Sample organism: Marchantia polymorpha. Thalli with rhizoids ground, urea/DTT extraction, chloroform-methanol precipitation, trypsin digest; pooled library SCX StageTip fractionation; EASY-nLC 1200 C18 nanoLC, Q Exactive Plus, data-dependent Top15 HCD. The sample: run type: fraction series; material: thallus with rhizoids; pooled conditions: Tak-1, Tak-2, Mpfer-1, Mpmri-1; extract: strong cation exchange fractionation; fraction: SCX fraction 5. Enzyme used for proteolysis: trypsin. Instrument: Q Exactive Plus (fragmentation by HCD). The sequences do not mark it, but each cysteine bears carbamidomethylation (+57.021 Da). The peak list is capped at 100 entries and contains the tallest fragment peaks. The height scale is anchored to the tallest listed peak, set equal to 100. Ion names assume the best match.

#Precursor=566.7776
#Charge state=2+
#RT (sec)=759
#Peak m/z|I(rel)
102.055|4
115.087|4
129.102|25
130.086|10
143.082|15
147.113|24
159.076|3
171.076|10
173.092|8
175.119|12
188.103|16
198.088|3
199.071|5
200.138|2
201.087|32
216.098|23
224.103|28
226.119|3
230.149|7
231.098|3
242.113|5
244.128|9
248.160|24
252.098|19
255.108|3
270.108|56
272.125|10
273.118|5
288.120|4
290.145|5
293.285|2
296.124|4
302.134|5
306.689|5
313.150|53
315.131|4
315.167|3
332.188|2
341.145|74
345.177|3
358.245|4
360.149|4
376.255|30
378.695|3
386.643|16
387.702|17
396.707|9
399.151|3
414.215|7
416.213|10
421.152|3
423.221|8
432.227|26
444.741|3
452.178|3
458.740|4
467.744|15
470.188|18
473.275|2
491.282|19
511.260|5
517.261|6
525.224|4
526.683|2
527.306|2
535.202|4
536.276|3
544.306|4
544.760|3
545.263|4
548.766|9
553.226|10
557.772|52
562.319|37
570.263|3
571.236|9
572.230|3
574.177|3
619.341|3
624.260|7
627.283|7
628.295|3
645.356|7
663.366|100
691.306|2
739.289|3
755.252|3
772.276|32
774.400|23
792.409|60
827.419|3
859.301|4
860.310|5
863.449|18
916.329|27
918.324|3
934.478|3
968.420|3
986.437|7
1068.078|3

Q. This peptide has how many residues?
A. Residue count: 11.

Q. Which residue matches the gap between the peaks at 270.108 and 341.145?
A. The observed gap, 71.037, agrees with the residue mass of alanine (A), 71.037.

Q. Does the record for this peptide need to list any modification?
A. Yes; cyclisation to pyroglutamate on the N-terminus.

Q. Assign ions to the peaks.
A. 147.11 y1 +K, 248.16 y2 +T, 376.26 y3 +K, 491.28 y4 +D, 562.32 y5 +A, 663.37 y6 +T, 332.19 y6(2+), 792.41 y7 +E, 396.71 y7(2+), 863.45 y8 +A, 432.23 y8(2+), 934.48 y9 +A, 467.74 y9(2+), 511.26 y10(2+) +S, 199.07 b2 +[Gln->pyro-Glu]-QS, 270.11 b3 +A, 341.15 b4 +A, 470.19 b5 +E, 571.24 b6 +T, 986.44 b10, 129.10 y1-H2O, 130.09 y1-NH3, 230.15 y2-H2O, 358.25 y3-H2O, 473.28 y4-H2O, 544.31 y5-H2O, 645.36 y6-H2O, 774.40 y7-H2O, 387.70 y7-H2O(2+), 423.22 y8-H2O(2+), 458.74 y9-H2O(2+), 252.10 b3-H2O, 452.18 b5-H2O, 553.23 b6-H2O, 624.26 b7-H2O, 739.29 b8-H2O, 171.08 a2, 242.11 a3, 313.15 a4, 557.77 prec-H2O(2+), 115.09 internal AA-CO, 143.08 internal AA, 159.08 internal SA, 173.09 internal TA, 201.09 internal AE, 231.10 internal ET, 244.13 internal DK, 272.13 internal AAE, 288.12 internal TAD, 302.13 internal AET, 315.17 internal ADK, 345.18 internal DKT, 416.21 internal TADK, 102.06 imm E

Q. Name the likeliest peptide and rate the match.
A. [Gln->pyro-Glu]-QSAAETADKTK (confidence 99%)

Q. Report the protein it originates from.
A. Uncharacterized protein (AXG93_1502s1510, A0A176WDA2), residues 33 to 43 (not unique: other genes encoding it, 8).